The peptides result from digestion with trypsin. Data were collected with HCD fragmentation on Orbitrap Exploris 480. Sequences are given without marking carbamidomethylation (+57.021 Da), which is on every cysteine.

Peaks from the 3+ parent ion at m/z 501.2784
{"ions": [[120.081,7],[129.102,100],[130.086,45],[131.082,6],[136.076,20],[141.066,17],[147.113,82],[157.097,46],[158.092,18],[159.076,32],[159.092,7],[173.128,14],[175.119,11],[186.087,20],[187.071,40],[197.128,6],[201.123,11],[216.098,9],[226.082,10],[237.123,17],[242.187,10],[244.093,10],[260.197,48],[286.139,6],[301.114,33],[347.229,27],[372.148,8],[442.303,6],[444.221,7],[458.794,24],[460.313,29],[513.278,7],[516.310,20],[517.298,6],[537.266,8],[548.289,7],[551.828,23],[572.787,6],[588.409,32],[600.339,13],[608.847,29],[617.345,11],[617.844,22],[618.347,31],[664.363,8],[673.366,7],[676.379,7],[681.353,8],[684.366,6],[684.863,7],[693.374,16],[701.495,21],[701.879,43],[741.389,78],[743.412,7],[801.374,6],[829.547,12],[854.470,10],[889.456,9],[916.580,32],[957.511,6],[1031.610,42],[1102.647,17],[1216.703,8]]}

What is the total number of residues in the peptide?
Its length is 14 residues.

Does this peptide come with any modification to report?
No, none.

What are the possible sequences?
VGENADSQIKLSIK
P(correct): 0.99

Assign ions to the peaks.
- a2, 129.102
- y1-NH3, 130.086
- y1, 147.113
- b2, 157.097
- internal NA-CO, 158.092
- internal GE-CO, 159.076
- internal LS-CO, 173.128
- internal NA, 186.087
- internal GE, 187.071
- internal LS, 201.123
- internal SQ, 216.098
- internal EN-H2O, 226.082
- y2-H2O, 242.187
- internal EN, 244.093
- y2, 260.197
- b3, 286.139
- internal GEN, 301.114
- y3, 347.229
- internal GENA, 372.148
- y4-H2O, 442.303
- y8++, 458.794
- y4, 460.313
- y9++, 516.310
- y10++, 551.828
- y5, 588.409
- y11-NH3++, 600.339
- y11++, 608.847
- y12-H2O++, 664.363
- y12++, 673.366
- y13-NH3++, 693.374
- y6, 701.495
- y13++, 701.879
- y7, 829.547
- y8, 916.580
- y9, 1031.610
- y10, 1102.647

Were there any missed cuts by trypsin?
Missed sites: 1, after K10.

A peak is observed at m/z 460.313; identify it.
m/z 460.313 = y4; the last 4 residues (LSIK), charge 1+.

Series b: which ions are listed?
b2 and b3.